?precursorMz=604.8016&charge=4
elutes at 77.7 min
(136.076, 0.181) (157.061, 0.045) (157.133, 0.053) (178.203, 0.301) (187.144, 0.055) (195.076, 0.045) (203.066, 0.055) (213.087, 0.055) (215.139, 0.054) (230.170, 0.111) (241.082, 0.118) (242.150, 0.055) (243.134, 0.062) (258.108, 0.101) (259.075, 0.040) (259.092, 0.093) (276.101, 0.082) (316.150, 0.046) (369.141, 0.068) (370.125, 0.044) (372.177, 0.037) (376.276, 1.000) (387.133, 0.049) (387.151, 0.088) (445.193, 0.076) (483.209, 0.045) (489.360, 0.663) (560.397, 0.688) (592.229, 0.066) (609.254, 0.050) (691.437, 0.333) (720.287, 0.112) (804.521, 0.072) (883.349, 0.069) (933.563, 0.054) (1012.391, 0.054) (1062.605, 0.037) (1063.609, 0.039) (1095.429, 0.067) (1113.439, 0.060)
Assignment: SDLEM[+15.9949]QYETLQEELMALK[+229.1629] (almost certain, 99%)
Mods: oxidation on M5 and a TMT 6/10/11-plex tag on K18; Theoretical neutral mass: 2415.1752 Da; Mass error: +0.9 ppm; Intensity explained: 86%; Bonds covered: 15 of 17; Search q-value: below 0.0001; Protein: Keratin, type I cytoskeletal 9 (KRT9, P35527); Location: 272-289; Protein's organism: Homo sapiens; Order not fixed by the main ion series: S1-D2, L10-Q11
Peak annotations: y1 at 376.276; y3 at 560.397; y2 at 489.360; y4 at 691.437; imm(Y) at 136.076; internal EE-H2O at 241.082; b6 at 720.287; intact tag at 230.170; internal QE at 258.108; internal EE at 259.092; internal QEE at 387.151; internal M[+15.9949]Q at 276.101; b4 at 445.193; y5 at 804.521; b7 at 883.349; internal QEE-H2O at 369.141; b9-H2O at 1095.429; b5 at 592.229; internal LE at 243.134; b9 at 1113.439; internal LQ at 242.150; b2 at 203.066; internal TL-CO at 187.144; internal TL at 215.139; y6 at 933.563; b8 at 1012.391; b3 at 316.150; y7 13C at 1063.609; internal EEL at 372.177; y7 at 1062.605

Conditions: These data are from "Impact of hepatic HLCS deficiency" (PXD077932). The biological source of the sample is Mus musculus. Sample conditions: run type: fraction series; material: liver; genotype: Hlcs floxed; time: 24 h fasted; tmt mix: eGFP-injected control and iCre-injected Hlcs liver knockout; fraction: 17. Enzymatic digestion was performed using trypsin. Spectra were recorded on Orbitrap Fusion Lumos using HCD fragmentation.